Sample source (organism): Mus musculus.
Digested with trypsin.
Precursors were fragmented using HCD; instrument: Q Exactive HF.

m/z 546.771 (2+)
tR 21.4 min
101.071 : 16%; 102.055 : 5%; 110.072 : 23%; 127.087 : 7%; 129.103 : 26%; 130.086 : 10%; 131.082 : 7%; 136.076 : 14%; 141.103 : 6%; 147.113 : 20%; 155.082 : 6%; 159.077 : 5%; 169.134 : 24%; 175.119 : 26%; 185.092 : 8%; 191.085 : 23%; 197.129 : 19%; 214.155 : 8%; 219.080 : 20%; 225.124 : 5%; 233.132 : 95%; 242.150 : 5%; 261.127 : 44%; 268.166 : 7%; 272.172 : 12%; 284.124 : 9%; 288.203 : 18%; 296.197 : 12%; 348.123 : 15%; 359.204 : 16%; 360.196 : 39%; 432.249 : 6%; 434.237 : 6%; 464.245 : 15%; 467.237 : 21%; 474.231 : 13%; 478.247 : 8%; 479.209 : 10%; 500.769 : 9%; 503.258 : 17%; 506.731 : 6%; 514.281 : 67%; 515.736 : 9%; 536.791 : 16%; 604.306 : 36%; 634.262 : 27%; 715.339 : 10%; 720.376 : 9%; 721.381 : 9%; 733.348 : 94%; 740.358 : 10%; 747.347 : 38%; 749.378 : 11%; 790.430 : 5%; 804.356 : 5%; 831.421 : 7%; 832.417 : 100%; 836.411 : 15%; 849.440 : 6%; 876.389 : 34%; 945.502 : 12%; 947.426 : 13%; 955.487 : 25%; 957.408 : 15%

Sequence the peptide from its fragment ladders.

Precursor: m/z 546.771; charge: 2+; neutral mass: 1091.527 Da.

y series | from C-terminus | start H2O + H+ (19.018):
y1 175.119: +156.101 = R
y? 503.258: +328.139 = a gap, not read here
y? 604.306: +101.048 = T
y? 733.348: +129.042 = E
y? 832.417: +99.069 = V
y? 945.502: +113.085 = L/I
The last y ion falls 147.03 short of MH+, which corresponds to M(+15.99)

b series, N-terminal end first, starting from the mass of a proton (1.007):
b2 261.127: +260.120 = a mass that would fit L/I + M(+15.99), or P + Y
b3 360.196: +99.069 = V

That gives M(ox)LVET[328.139 Da]R; these steps do not settle the rest. L = Leu or Ile.

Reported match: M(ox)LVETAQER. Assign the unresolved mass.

The gap of 328.139 is AQE, calculated 328.138.
Calculated mass 1091.528 Da; observed 1091.527 Da.

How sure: almost certain, 99%
What each peak is:
mz,ion
175.119,y1 +R
503.258,y4 +AQE
604.306,y5 +T
733.348,y6 +E
832.417,y7 +V
945.502,y8 +L
261.127,b2 +M(ox)L
360.196,b3 +V
715.339,y6-H2O
464.245,y8-H2O^2+
197.129,b2-CH4SO
296.197,b3-CH4SO
233.132,a2
101.071,imm(Q)
102.055,imm(E)
Further peaks fit a co-eluting peptide: M(ox)AELC(cam)DSPR/2 at m/z 547.73, with b2 219.080, y2 272.172, b3 348.123, y3 359.204, y4 474.231, y5 634.262, y6 747.347, y7 876.389, y8 947.426